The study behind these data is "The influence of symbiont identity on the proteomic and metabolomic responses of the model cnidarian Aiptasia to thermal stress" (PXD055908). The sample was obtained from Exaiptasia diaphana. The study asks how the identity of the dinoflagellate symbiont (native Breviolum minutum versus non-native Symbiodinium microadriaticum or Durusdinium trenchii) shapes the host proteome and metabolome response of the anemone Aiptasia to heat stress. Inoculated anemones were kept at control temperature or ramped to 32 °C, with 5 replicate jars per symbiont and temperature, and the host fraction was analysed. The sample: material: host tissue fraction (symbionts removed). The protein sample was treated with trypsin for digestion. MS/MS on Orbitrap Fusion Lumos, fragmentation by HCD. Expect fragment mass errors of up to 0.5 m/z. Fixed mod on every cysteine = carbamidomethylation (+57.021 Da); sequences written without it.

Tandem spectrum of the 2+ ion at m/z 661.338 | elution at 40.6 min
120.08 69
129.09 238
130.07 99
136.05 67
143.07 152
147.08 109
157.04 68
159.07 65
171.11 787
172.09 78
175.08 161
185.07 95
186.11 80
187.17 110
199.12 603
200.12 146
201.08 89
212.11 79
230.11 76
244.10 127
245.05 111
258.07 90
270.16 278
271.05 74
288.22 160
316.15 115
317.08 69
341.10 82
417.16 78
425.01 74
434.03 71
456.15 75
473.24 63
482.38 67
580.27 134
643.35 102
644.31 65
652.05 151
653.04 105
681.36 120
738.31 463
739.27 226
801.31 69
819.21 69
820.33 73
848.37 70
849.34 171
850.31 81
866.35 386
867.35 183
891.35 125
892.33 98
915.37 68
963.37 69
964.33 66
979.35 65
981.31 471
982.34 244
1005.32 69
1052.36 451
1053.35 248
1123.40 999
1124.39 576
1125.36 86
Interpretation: VVAADQGTYELR
ID confidence: very likely
Other possibilities: none
Modifications: none; Molecular formula: C57H92N16O20; Protein match: Large ribosomal subunit protein eL22 (A0A913Y2Q4); Protein positions: 98-109; Organism: Exaiptasia diaphana; Measured neutral mass: 1320.661 Da
Peak assignments: 136.05 imm(Y) | 157.04 y(1)-H2O | 171.11 a(2) | 175.08 y(1) | 199.12 b(2) | 270.16 b(3) | 288.22 y(2) | 341.10 b(4) | 417.16 y(3) | 456.15 b(5) | 580.27 y(4) | 681.36 y(5) | 738.31 y(6) | 739.27 y(6) isotope | 848.37 y(7)-H2O | 849.34 y(7)-NH3 | 850.31 y(7)-NH3 isotope | 866.35 y(7) | 867.35 y(7) isotope | 963.37 y(8)-H2O | 981.31 y(8) | 982.34 y(8) isotope | 1052.36 y(9) | 1053.35 y(9) isotope | 1123.40 y(10) | 1124.39 y(10) isotope